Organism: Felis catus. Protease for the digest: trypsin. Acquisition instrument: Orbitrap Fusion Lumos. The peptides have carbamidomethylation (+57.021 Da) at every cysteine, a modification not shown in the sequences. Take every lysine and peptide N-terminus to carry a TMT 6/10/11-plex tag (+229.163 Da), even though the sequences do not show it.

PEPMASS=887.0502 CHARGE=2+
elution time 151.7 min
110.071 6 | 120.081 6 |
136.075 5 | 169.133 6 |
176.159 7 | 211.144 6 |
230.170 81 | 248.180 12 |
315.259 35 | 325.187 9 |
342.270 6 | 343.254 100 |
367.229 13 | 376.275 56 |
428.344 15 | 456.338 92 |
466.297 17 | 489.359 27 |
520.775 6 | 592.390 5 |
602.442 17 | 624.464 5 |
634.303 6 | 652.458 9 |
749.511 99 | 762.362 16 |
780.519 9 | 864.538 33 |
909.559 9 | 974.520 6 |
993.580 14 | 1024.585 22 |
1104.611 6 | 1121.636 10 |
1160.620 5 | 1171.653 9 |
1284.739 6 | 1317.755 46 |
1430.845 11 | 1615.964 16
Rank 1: LLPVQEN[Deamidated]FLLK
Est. probability: 99%
Not ruled out: n/a
Monoisotopic mass: 1772.0854 Da; Error: +0.3 ppm; Matched intensity: 85%; Cleavages seen: 9 of 10; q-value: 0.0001; Measured neutral mass: 1772.086 Da; Order not shown by the fragments: P3-V4
Annotation: 120.081 F immonium, 211.144 int(LP), 230.170 whole tag, 315.259 a1, 325.187 int(PVQ), 343.254 b1, 376.275 y1, 428.344 a2, 456.338 b2, 489.359 y2, 602.442 y3, 624.464 a4, 652.458 b4, 749.511 y4, 780.519 b5, 864.538 y5, 909.559 b6, 993.580 y6, 1024.585 b7, 1104.611 y7-NH3, 1121.636 y7, 1171.653 b8, 1284.739 b9, 1317.755 y9, 1430.845 y10